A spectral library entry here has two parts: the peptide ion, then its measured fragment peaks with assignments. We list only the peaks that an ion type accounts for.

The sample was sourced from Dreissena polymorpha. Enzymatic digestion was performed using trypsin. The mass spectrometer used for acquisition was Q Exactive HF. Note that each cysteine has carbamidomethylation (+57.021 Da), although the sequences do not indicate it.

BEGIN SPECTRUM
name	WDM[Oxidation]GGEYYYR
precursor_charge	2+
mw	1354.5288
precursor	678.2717
M/Z	intensity	label
102.055	2	Imm-E
136.076	18	Imm-Y
159.092	100	Imm-W
175.119	35	y1+
302.114	7	b2+
321.155	6	y2-NH3+
338.182	9	y2+
385.151	6	b3-CH4SO+
501.246	10	y3+
664.309	18	y4+
793.349	8	y5+
850.372	12	y6+
907.394	33	y7+
990.432	20	y8-CH4SO+
1054.437	6	y8+
1105.459	29	y9-CH4SO+
1169.457	7	y9+
END SPECTRUM
Estimated probability: 0.99

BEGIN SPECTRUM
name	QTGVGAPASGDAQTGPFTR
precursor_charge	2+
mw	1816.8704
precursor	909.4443
M/Z	intensity	label
141.103	1	int AP-CO
169.097	3	int AP
175.119	2	y1+
212.103	5	b2-H2O+
214.119	4	int GVG
230.113	10	b2+
256.129	1	int PAS
258.144	1	int TGV
269.124	6	b3-H2O+
287.134	10	b3+
297.156	2	int GAPA
358.208	2	a4+
368.195	7	b4-H2O+
369.178	14	b4-NH3+
386.204	6	b4+
425.213	3	b5-H2O+
426.199	25	b5-NH3+
428.175	2	int PASGD
443.228	2	b5+
496.252	11	b6-H2O+
520.291	3	y4+
577.309	7	y5+
652.814	9	y13++
678.356	7	y6+
877.452	25	y8+
900.435	8	precursor-H2O++
992.477	2	y9+
1049.496	8	y10+
1136.532	14	y11+
1207.567	8	y12+
1286.608	2	y13-H2O+
1287.595	2	y13-NH3+
1304.624	100	y13+
1375.649	8	y14+
1432.680	26	y15+
1588.769	6	y17+
END SPECTRUM
Estimated probability: 0.99

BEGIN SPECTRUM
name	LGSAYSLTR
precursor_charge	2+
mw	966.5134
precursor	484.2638
M/Z	intensity	label
74.061	5	Imm-T
86.097	100	Imm-L/I
112.087	7	Imm-R-NH3
136.075	18	Imm-Y
143.117	4	a2+
158.093	5	y1-NH3+
171.113	8	b2+
175.119	28	y1+
216.098	2	int GSA
240.134	5	b3-H2O+
258.144	3	b3+
389.247	3	y3+
418.716	2	y8-H2O++
476.284	11	y4+
639.346	14	y5+
710.378	4	y6+
797.417	7	y7+
854.437	10	y8+
END SPECTRUM
Estimated probability: 0.99

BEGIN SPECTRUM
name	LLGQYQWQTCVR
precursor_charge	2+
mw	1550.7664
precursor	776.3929
M/Z	intensity	label
136.076	35	Imm-Y
143.118	6	int LG-CO
158.092	7	y1-NH3+
159.091	12	Imm-W
171.113	7	int LG
175.119	60	y1+
186.087	38	int GQ
199.181	80	a2+
227.174	48	b2+
262.084	6	int TC
292.129	21	int QY
299.171	11	int LGQ
349.149	7	int GQY
434.216	8	y3+
535.267	58	y4+
645.313	8	y5-H2O+
646.292	11	y5-NH3+
663.321	64	y5+
849.402	100	y6+
959.456	8	y7-H2O+
960.429	12	y7-NH3+
977.460	73	y7+
1140.524	94	y8+
1268.560	7	y9+
1325.603	74	y10+
END SPECTRUM
Estimated probability: 0.99

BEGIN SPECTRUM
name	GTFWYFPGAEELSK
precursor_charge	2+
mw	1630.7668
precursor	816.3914
M/Z	intensity	label
120.081	96	Imm-F
129.102	18	y1-H2O+
130.086	4	y1-NH3+
136.076	20	Imm-Y
147.112	5	y1+
159.077	3	b2+
159.092	60	Imm-W
226.119	5	int PGA
234.146	3	y2+
288.134	26	b3-H2O+
322.152	13	int WY-CO
334.155	23	int FW
347.229	5	y3+
350.151	3	int WY
355.162	18	int PGAE
476.271	11	y4+
484.204	19	int PGAEE
492.228	5	b4+
597.287	13	int PGAEEL
605.314	3	y5+
655.295	4	b5+
733.372	13	y7+
812.418	4	y8-H2O+
830.425	100	y8+
977.489	51	y9+
1140.559	23	y10+
1326.628	4	y11+
END SPECTRUM
Estimated probability: 0.99